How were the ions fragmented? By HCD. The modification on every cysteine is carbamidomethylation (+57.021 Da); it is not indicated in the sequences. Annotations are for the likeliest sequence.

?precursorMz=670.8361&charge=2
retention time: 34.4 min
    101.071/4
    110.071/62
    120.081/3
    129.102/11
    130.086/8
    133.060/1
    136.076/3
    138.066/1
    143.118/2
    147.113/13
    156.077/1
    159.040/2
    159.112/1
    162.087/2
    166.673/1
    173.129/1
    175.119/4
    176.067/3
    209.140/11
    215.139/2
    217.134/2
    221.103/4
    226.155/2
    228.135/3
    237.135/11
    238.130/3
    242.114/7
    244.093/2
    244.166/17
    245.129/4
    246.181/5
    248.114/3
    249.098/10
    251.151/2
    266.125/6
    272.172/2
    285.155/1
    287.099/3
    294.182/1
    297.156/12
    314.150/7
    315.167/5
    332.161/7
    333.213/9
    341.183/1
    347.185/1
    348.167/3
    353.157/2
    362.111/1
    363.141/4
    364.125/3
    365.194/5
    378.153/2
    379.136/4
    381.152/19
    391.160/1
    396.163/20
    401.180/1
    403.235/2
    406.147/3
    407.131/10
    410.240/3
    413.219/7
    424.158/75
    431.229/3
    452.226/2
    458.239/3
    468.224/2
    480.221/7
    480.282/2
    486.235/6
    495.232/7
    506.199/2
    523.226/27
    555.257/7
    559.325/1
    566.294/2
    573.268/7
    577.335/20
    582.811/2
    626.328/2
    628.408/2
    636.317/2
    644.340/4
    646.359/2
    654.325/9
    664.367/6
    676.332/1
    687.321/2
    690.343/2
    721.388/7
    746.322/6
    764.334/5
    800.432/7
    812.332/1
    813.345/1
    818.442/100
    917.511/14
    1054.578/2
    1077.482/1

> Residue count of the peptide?
A total of 12 residues.

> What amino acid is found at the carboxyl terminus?
K, lysine.

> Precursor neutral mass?
M = (m/z − 1.00728) × 2 = 1339.658 Da.

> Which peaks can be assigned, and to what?
147.113 y1 +K | 246.181 y2 +V | 333.213 y3 +S | 480.282 y4 +F | 577.335 y5 +P | 664.367 y6 +S | 721.388 y7 +G | 818.442 y8 +P | 917.511 y9 +V | 1054.578 y10 +H | 159.040 b1 +(+43.01)-D | 287.099 b2 +Q | 424.158 b3 +H | 523.226 b4 +V | 764.334 b7 +PGS | 129.102 y1-H2O | 130.086 y1-NH3 | 559.325 y5-H2O | 646.359 y6-H2O | 800.432 y8-H2O | 582.811 y11-H2O^2 | 406.147 b3-H2O | 407.131 b3-NH3 | 506.199 b4-NH3 | 746.322 b7-H2O | 1077.482 b10-H2O | 396.163 a3 | 495.232 a4 | 209.140 HV-CO internal | 217.134 PF-CO internal | 237.135 HV internal | 238.130 QH-CO internal | 242.114 PGS internal | 245.129 PF internal | 266.125 QH internal | 314.150 SPF-H2O internal | 332.161 SPF internal | 341.183 VPGS internal | 365.194 QHV internal | 431.229 PFSV internal | 486.235 PGSPF internal | 573.268 PGSPFS internal | 101.071 imm(Q) | 110.071 imm(H) | 120.081 imm(F)

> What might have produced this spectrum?
(+43.01)-DQHVPGSPFSVK
Est. probability: 99%
Next best: none